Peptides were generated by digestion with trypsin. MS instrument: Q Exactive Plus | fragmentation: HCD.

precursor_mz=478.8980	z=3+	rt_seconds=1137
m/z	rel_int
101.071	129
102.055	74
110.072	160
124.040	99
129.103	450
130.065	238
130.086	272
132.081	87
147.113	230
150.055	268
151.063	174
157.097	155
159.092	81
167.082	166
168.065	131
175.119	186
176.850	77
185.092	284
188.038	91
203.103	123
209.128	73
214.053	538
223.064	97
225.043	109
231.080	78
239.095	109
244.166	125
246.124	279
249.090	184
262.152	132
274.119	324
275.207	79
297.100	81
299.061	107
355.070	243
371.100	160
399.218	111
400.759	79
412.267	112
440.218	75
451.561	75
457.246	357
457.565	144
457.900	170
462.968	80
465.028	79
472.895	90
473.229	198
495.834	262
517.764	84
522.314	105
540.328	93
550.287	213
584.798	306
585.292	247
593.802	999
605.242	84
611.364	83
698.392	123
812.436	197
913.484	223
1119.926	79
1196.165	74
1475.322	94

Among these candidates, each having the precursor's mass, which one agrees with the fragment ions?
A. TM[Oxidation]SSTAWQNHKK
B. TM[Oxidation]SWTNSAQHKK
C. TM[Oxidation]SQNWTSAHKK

B - TM[Oxidation]SWTNSAQHKK. Matched b and y fragment ions: 6 for A, 12 for B and 6 for C.

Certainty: confident, 99%
Assignments:
593.802	y10++
129.103	y1-H2O
457.246	y8++
274.119	int SW
584.798	y10-H2O++
185.092	b2-CH4SO
246.124	int SW-CO
130.086	y1-NH3
585.292	y10-NH3++
147.113	y1
913.484	y8
550.287	y9++
812.436	y7
249.090	b2
457.900	prec-CH4SO+++ M+1
110.072	imm(H)
457.565	prec-CH4SO+++
262.152	y4-NH3++
101.071	imm(Q)
698.392	y6
412.267	y3
522.314	y4-H2O
540.328	y4
472.895	prec-H2O+++
605.242	b5-H2O
611.364	y5
159.092	imm(W)
275.207	y2
231.080	b2-H2O